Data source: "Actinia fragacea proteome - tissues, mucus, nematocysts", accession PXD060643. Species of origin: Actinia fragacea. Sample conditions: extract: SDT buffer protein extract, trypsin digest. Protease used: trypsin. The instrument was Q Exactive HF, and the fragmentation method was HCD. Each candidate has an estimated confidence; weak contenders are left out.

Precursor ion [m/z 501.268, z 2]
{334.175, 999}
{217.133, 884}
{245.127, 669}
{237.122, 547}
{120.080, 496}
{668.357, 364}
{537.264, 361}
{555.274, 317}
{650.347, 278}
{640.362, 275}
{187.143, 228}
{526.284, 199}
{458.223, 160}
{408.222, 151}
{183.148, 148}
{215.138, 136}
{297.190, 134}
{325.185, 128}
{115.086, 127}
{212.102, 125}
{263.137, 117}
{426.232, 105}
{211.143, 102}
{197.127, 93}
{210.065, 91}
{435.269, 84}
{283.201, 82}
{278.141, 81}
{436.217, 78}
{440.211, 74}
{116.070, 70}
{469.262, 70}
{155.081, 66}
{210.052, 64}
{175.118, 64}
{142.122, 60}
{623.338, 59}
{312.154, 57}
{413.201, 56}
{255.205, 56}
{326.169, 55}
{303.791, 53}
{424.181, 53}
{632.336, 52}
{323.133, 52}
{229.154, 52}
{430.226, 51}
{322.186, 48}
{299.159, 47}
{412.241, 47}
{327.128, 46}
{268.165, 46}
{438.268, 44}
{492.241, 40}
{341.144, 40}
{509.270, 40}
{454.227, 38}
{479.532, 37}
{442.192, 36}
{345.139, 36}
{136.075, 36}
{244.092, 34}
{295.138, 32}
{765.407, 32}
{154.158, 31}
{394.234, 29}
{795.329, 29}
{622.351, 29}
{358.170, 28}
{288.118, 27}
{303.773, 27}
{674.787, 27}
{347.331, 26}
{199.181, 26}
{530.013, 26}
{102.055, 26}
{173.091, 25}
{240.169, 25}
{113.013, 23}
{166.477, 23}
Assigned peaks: 102.055 -> E immonium | 120.080 -> F immonium | 155.081 -> int. GP | 183.148 -> int. PL-CO | 187.143 -> a2 | 197.127 -> b2-H2O | 211.143 -> int. PL | 212.102 -> int. GGP | 215.138 -> b2 | 217.133 -> int. PF-CO | 237.122 -> y2 | 244.092 -> int. EGG | 245.127 -> int. PF | 268.165 -> int. GPL | 288.118 -> int. TEG | 325.185 -> int. GGPL | 326.169 -> b3-H2O | 334.175 -> y3 | 341.144 -> int. EGGP | 345.139 -> int. TEGG | 430.226 -> a5 | 440.211 -> b5-H2O | 458.223 -> b5 | 537.264 -> b6-H2O | 555.274 -> b6 | 640.362 -> a7 | 650.347 -> b7-H2O | 668.357 -> b7 | 765.407 -> b8
Call: ITEGGPLPFA
Assignment confidence: 99%
Mods: none
Theoretical neutral mass: 1000.5229 Da
Cleavages seen: 5 of 9
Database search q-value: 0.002
Measured neutral mass: 1000.521 Da
Cleavage: one end was not made by the enzyme
Residues the ladder does not order: I1-T2, E3-G5, F9-A10